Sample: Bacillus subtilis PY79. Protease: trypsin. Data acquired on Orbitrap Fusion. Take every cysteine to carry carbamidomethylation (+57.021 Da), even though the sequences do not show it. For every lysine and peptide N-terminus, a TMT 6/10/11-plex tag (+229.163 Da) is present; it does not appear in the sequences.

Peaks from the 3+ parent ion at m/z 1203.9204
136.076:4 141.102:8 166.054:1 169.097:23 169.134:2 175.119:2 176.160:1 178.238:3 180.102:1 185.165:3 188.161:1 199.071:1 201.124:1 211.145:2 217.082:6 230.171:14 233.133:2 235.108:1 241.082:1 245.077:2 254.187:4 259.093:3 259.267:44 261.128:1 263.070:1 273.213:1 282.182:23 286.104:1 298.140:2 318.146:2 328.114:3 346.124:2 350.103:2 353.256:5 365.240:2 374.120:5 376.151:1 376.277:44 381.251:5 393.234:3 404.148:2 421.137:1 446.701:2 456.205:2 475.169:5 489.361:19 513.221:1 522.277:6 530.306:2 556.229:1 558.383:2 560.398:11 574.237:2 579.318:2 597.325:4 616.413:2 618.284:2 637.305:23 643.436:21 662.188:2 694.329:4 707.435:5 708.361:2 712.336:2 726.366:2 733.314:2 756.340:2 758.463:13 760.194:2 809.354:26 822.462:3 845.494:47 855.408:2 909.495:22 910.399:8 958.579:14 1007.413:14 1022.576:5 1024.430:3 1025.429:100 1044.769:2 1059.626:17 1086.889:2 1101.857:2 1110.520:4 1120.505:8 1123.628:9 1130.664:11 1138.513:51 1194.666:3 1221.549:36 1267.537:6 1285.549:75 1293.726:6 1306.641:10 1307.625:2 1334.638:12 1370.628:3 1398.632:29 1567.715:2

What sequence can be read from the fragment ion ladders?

Precursor m/z = 1203.9204, charge = 3+, neutral mass = 3608.739 Da.

y series, reading in from the C-terminus, initial value water plus a proton (19.018):
y1 376.277: +357.259 = K(+229.16)
y2 489.361: +113.084 = L/I
y3 560.398: +71.037 = A
y4 707.435: +147.037 = M(+15.99)
y5 822.462: +115.027 = D
y6 909.495: +87.033 = S
y7 1022.576: +113.081 = L/I
y8 1123.628: +101.052 = T
y9 1194.666: +71.038 = A
The whole peptide (MH+) lies 2415.08 above the last y ion, matching a gap (residues unknown)

b ladder (N-terminus first), start = proton (1.007):
b1 393.234: +392.227 = Y with the terminal +229.16
b2 522.277: +129.043 = E
b3 637.305: +115.028 = D
b4 694.329: +57.024 = G
b5 809.354: +115.025 = D
b6 910.399: +101.045 = T
b7 1025.429: +115.030 = D
b8 1138.513: +113.084 = L/I
b9 1285.549: +147.036 = M(+15.99)
b10 1398.632: +113.083 = L/I

Between the cleavages of b 1398.632 and y 1194.666, by the precursor mass: 1017.46 = a gap (residues unknown)

Reading, N- to C-terminus: YEDGDTDLM[Oxidation]L<gap 1017.46>ATLSDM[Oxidation]ALK (unresolved stretches are given as masses). L = Leu or Ile.

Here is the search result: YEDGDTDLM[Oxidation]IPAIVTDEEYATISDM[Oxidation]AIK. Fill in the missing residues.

PAIVTDEEY accounts for the 1017.46 gap (calc. 1017.465).
Peptide mass: 3608.741 Da (calculated).

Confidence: confident
Fragment annotation: 1025.43 b7, 1285.55 b9, 1138.51 b8, 845.49 y6-CH4SO, 376.28 y1, 1221.55 b9-CH4SO, 1398.63 b10, 809.35 b5, 637.31 b3, 282.18 int. IPA, 169.10 int. PA, 909.50 y6, 643.44 y4-CH4SO, 489.36 y2, 1059.63 y8-CH4SO, 230.17 cleaved tag, 1007.41 b7-H2O, 958.58 y7-CH4SO, 758.46 y5-CH4SO, 1334.64 b10-CH4SO, 1130.66 y9-CH4SO, 560.40 y3, 1123.63 y8, 1120.51 b8-H2O, 910.40 b6, 141.10 int. PA-CO, 522.28 b2, 217.08 int. DT, 1293.73 y10-CH4SO, 1267.54 b9-H2O, 707.44 y4, 381.25 int. PAIV, 475.17 int. TDEE, 1022.58 y7, 374.12 int. DEE, 597.33 int. PAIVTD, 136.08 imm. Y, 1110.52 a8, 694.33 b4, 259.09 int. EE, 822.46 y5, 393.23 b1, 328.11 int. TDE-H2O, 1194.67 y9, 233.13 int. LM[Oxidation]-CO, 245.08 int. ED, 350.10 int. SDM[Oxidation], 346.12 int. TDE, 211.15 int. IP, 365.24 a1, 241.08 int. EE-H2O, 421.14 int. SDM[Oxidation]A, 261.13 int. LM[Oxidation], 199.07 int. DT-H2O, 201.12 int. VT, 235.11 int. YA, 263.07 int. DM[Oxidation]